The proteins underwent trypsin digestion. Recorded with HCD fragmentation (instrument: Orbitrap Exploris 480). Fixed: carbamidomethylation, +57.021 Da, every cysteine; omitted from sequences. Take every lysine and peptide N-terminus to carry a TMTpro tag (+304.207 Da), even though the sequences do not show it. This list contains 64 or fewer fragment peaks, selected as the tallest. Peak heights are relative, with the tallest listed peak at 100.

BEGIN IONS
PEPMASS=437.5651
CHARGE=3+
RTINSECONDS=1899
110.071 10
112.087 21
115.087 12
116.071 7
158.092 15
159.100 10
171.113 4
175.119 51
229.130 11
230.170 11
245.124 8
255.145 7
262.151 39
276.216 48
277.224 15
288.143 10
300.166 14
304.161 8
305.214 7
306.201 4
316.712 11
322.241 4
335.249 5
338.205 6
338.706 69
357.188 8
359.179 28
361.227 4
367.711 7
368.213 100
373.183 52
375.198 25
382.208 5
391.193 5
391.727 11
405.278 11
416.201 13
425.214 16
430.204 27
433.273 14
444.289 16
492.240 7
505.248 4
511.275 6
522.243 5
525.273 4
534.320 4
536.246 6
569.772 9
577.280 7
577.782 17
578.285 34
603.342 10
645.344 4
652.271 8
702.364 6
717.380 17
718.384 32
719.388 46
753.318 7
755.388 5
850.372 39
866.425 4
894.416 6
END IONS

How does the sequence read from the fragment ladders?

The precursor is at m/z 437.5651, its charge is 3+, and its neutral mass is 1309.673 Da.

y series read C-terminus first; origin at water plus a proton (19.018):
y1 175.119: +156.101 = R
y2 262.151: +87.032 = S
y3 391.193: +129.042 = E
y4 492.240: +101.047 = T
y5 652.271: +160.031 = C(+57.02)
y6 753.318: +101.047 = T
y7 850.372: +97.054 = P
End of the y ladder to MH+: 460.31 = R with the terminal +304.21

Record: peptide RPTCTESR, matched; mass 1309.673 Da, calculated.

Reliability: 0.99
What each peak is: y1 175.12; y2 262.15; y3 391.19; y4 492.24; y5 652.27; y6 753.32; y7 850.37; b6(2+) 525.27; y1-NH3 158.09; y2-NH3 245.12; y3-H2O 373.18; Imm-R-NH3 112.09; whole tag 305.21